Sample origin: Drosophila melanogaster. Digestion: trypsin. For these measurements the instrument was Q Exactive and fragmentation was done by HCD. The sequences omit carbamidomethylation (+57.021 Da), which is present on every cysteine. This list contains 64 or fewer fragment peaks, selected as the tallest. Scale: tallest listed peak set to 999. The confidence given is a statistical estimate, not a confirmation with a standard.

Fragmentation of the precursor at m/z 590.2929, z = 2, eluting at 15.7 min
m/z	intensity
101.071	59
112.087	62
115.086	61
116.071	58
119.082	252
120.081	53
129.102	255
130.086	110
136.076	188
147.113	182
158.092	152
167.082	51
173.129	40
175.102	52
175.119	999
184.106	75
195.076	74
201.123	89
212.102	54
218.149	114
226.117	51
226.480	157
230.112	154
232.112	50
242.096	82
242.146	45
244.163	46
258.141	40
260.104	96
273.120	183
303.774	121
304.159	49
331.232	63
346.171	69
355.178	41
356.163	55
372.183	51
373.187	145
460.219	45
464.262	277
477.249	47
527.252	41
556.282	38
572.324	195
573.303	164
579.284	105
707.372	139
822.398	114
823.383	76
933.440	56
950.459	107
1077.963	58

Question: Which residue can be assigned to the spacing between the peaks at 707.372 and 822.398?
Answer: Observed 115.026, residue mass 115.027, matched to aspartate (D).

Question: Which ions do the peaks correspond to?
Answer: 175.119 y1; 464.262 y4; 579.284 y5; 707.372 y6; 822.398 y7; 950.459 y8; 230.112 b2; 158.092 y1-NH3; 933.440 y8-NH3; 212.102 b2-H2O; 372.183 internal QDK; 101.071 Q immonium; 112.087 R-NH3 immonium; 120.081 F immonium

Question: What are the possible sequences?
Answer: TQQDKDAAFR, probability 0.99

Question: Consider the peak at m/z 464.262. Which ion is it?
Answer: m/z 464.262 is due to y4, that is, the last 4 residues (AAFR), charge 1+.

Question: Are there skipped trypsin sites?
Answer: Yes, 1; the enzyme did not cut after K5.

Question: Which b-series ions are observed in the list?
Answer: b2.

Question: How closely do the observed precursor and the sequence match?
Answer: The mass error is +2.8 ppm, as the calculated m/z is 590.2913.